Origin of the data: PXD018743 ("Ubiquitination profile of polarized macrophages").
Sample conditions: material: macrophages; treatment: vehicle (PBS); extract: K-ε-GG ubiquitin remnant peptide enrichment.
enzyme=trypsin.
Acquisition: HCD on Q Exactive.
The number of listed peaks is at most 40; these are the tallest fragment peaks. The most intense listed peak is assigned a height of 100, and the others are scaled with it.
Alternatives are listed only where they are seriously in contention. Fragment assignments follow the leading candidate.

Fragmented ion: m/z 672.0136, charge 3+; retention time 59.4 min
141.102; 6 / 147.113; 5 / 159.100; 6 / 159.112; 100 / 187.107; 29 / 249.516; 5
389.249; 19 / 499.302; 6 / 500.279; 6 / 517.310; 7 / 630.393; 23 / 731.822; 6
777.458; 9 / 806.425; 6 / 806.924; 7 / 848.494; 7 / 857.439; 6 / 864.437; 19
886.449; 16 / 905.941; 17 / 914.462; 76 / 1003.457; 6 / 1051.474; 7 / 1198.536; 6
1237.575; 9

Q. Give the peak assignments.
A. y1 147.11; y2 389.25; y3 517.31; y4 630.39; y5 777.46; y6 848.49; y12^2 806.43; y14^2 914.46; b2 187.11; b9 1003.46; b11 1237.58; y3-NH3 500.28; y14-NH3^2 905.94; a2 159.11; y12^2 isotope 806.92

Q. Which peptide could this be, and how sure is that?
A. SVTDSIRDEYAFLQK[GG]K
Assignment confidence: confident, 99%

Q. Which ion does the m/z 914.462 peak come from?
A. The peak at m/z 914.462 is assigned to y14^2, which represents the last 14 residues (TDSIRDEYAFLQKK), charge 2+.

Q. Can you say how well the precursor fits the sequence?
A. Expected m/z 672.0128; deviation +1.1 ppm.